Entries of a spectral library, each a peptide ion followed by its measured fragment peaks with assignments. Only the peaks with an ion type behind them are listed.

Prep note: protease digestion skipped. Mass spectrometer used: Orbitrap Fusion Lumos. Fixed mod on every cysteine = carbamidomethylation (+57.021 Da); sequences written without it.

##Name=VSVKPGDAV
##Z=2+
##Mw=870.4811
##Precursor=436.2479
       M/Z  Rel. Int. annotation
   118.086         15         y1
   155.081          2 internal-PG
   159.112         20         a2
   169.097          1     b2-H2O
   187.071          1 internal-DA
   187.107         15         b2
   189.123          4         y2
   228.170          4 internal-VK
   268.164          4     b3-H2O
   270.108         11 internal-PGD
   315.202          2 internal-SVK
   341.144         26 internal-PGDA
   398.202          5 internal-KPGD
   412.254          1 internal-SVKP
   440.212          8     y5-H2O
   458.223        100         y5
   568.307          8     y6-H2O
   586.318         32         y6
   667.375          1     y7-H2O
   683.372         12         b7
   685.385         24         y7
   726.412          3         a8
   754.408         16         b8
   772.418         59         y8
//
Match probability: 0.99

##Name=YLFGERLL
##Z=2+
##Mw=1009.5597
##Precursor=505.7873
       M/Z  Rel. Int. annotation
   120.080          6 immonium F
   136.075         30 immonium Y
   249.159         35         a2
   277.153         10         b2
   401.284          2         y3
   490.239          1 internal-FGER
   530.328          2         y4
   587.349         25         y5
   734.417        100         y6
   847.500         14         y7
//
Match probability: 0.99

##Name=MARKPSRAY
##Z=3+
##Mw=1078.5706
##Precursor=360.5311
       M/Z  Rel. Int. annotation
   104.053         12 immonium M
   112.086          1 immonium R-NH3
   136.075          8 immonium Y
   175.089          2         a2
   182.080          3         y1
   228.145          2 internal-AR
   253.117          2         y2
   285.202          2 internal-RK
   341.192          2 internal-PSR
   356.239          9 internal-ARK
   392.191          1     y3-NH3
   409.218          2         y3
   453.292          1 internal-ARKP
   465.766          3   y8-H2O^2
   487.278          4         b4
   496.249         17         y4
   575.292          2     y5-H2O
   576.278          2     y5-NH3
   593.302         33         y5
   721.397          9         y6
   877.494          6         y7
   931.507         18     y8-NH3
   948.533        100         y8
//
Match probability: 0.99

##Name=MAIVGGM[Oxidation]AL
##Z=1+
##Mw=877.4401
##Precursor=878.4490
       M/Z  Rel. Int. annotation
   175.089         21         a2
   203.084         93         b2
   214.118         21 internal-VGG
   262.084         80 internal-GGM[Oxidation]
   276.099         15 internal-GM[Oxidation]A
   316.167        100         b3
   333.121         55 internal-GGM[Oxidation]A
   343.197         11   y4-CH4SO
   350.172         17         y3
   361.152         40 internal-VGGM[Oxidation]
   387.241          9         a4
   389.181         11     y4-H2O
   400.218         20   y5-CH4SO
   407.192         27         y4
   415.236         10         b4
   464.215         10         y5
   499.285         21   y6-CH4SO
   529.280         14         b6
   563.284         23         y6
   612.316          9   b7-CH4SO
   814.449         17 precursor-CH4SO
//
Match probability: 0.99

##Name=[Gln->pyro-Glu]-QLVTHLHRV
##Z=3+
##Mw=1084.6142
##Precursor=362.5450
       M/Z  Rel. Int. annotation
   110.071         35 immonium H
   197.128         42         a2
   207.112          7     b2-H2O
   223.154         10 internal-HL-CO
   239.113         25 internal-TH
   251.149         14 internal-HL
   262.668          4       y4^2
   274.185          4         y2
   338.181          5 internal-VTH
   352.195          5 internal-THL
   394.218          5     y3-NH3
   411.244         46         y3
   451.265          4 internal-LVTH
   524.328        100         y4
   661.387         83         y5
   762.429         58         y6
   861.498         13         y7
//
Match probability: 0.99